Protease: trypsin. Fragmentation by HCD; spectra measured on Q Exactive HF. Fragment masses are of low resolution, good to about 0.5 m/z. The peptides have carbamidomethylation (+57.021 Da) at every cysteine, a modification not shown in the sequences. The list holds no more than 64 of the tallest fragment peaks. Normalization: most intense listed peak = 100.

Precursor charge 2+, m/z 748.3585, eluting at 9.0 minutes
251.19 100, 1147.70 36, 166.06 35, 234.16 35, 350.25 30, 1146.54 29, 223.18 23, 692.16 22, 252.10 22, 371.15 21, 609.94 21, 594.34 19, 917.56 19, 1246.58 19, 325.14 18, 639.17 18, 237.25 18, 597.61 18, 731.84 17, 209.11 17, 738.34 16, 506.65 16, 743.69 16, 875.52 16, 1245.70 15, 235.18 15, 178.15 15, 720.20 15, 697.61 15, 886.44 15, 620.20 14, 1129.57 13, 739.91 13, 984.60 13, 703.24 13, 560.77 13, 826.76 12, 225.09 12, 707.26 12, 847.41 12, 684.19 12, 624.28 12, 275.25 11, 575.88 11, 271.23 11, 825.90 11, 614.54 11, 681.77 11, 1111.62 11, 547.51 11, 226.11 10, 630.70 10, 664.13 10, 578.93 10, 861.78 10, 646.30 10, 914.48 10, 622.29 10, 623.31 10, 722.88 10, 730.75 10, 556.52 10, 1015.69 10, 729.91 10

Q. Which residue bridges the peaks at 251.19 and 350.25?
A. The peaks are 99.06 apart, matching valine (V) with residue mass 99.07.

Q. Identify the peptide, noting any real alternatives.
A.
  LHVNDASHNHHSK: almost certain, 99%

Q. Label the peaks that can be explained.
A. 251.19: b2; 234.16: y2; 350.25: b3; 1146.54: y10; 223.18: a2; 371.15: y3; 917.56: y8; 1245.70: y11; 622.29: y5

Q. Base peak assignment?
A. The signal at m/z 251.19 is annotated b2: the first 2 residues (LH), charge 1+.

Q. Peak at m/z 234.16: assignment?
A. That peak, m/z 234.16, is y2: the last 2 residues (SK), charge 1+.

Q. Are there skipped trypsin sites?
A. Count: 0.